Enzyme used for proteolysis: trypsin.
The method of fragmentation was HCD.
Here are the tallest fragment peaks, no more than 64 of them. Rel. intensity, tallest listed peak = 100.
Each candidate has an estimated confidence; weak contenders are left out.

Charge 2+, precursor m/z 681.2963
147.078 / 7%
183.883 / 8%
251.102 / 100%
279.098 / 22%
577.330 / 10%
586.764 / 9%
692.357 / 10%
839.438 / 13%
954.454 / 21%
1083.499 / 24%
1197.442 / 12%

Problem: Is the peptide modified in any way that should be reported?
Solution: No modifications to list.

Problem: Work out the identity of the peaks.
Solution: a(2) (251.102), b(2) (279.098), y(5) (577.330), y(6) (692.357), y(8) (954.454), y(9) (1083.499)

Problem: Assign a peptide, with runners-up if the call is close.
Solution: DYEDFDNSTKK [high]

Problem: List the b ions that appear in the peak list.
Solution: b2.

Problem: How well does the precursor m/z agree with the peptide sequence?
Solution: Against the calculated m/z of 681.2964, the error is -0.2 ppm.